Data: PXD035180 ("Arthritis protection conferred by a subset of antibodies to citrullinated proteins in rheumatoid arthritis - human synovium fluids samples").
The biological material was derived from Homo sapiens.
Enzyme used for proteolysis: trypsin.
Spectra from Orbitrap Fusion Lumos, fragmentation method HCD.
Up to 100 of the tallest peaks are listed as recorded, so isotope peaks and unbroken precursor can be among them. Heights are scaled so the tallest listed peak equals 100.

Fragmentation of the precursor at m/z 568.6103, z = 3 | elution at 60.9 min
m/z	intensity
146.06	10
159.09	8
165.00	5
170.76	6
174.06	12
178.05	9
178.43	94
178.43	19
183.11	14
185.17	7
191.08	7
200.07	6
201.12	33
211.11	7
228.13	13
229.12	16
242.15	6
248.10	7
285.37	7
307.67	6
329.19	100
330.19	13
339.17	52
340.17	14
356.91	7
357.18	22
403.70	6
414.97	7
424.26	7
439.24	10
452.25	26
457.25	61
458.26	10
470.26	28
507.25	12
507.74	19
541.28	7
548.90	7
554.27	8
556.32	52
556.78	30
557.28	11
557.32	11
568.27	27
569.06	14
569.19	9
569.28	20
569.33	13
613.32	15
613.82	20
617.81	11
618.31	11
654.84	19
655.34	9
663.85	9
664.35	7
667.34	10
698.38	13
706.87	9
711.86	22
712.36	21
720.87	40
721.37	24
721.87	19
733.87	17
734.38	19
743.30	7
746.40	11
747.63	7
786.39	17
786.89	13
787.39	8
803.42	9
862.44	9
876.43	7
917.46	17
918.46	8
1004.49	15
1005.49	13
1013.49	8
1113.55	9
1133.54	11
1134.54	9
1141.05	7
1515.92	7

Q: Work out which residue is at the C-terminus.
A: N (asparagine).

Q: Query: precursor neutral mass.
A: Neutral mass: 1702.809 Da; formula: (m/z − 1.00728) × 3.

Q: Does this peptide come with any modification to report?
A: Nope.

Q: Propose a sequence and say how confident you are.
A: DQTIRFDHVITNMN
Confidence in the match: 99%
Competing matches: none in contention

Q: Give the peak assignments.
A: 307.67 is b5²⁺ | 507.25 is b8²⁺ | 556.78 is b9²⁺ | 557.28 is b9²⁺ M+1 | 613.32 is b10²⁺ | 613.82 is b10²⁺ M+1 | 654.84 is b11-H2O²⁺ | 655.34 is b11-H2O²⁺ M+1 | 663.85 is b11²⁺ | 664.35 is b11²⁺ M+1 | 711.86 is b12-H2O²⁺ | 712.36 is b12-H2O²⁺ M+1 | 720.87 is b12²⁺ | 721.37 is b12²⁺ M+1 | 721.87 is b12²⁺ M+2 | 786.39 is b13²⁺ | 786.89 is b13²⁺ M+1 | 787.39 is b13²⁺ M+2 | 876.43 is b7 | 1013.49 is b8

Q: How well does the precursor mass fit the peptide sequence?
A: The mass error is -0.4 ppm, as the calculated m/z is 568.6105.

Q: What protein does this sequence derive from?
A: Complement C1q subcomponent subunit B (C1QB, P02746), residues 137 to 150.